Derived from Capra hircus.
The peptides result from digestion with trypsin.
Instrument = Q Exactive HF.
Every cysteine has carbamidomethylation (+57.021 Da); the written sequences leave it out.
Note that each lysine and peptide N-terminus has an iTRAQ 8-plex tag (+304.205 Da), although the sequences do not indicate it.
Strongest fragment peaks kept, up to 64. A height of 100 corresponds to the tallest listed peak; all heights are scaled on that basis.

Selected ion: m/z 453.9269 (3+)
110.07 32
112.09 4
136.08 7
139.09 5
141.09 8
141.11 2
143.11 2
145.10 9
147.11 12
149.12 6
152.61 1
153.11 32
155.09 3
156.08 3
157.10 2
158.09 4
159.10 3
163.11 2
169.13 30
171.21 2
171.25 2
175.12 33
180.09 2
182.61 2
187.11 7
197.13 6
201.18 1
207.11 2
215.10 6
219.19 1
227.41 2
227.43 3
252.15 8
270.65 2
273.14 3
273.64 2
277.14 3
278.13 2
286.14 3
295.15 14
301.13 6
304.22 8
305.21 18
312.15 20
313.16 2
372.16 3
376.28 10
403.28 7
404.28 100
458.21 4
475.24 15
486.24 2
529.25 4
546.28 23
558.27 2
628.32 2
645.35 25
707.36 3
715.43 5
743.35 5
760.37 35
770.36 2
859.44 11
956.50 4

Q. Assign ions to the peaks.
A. [(175.12, "y_1"), (475.24, "y_3"), (546.28, "y_4"), (273.64, "y_4 2+"), (645.35, "y_5"), (760.37, "y_6"), (859.44, "y_7"), (956.50, "y_8"), (404.28, "b_1"), (715.43, "b_4"), (158.09, "y_1-NH3"), (295.15, "y_2-NH3"), (458.21, "y_3-NH3"), (529.25, "y_4-NH3"), (628.32, "y_5-NH3"), (743.35, "y_6-NH3"), (376.28, "a_1"), (169.13, "internal-PV-CO"), (187.11, "internal-VD-CO"), (197.13, "internal-PV"), (215.10, "internal-VD"), (273.14, "internal-YH-CO"), (286.14, "internal-DVA"), (301.13, "internal-YH"), (372.16, "internal-AYH"), (110.07, "imm. H"), (112.09, "imm. R-NH3"), (136.08, "imm. Y")]

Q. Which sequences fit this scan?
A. VPVDVAYHR
Certainty: confident

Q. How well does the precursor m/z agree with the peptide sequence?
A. Referenced to the computed m/z of 453.9277, the error is -1.8 ppm.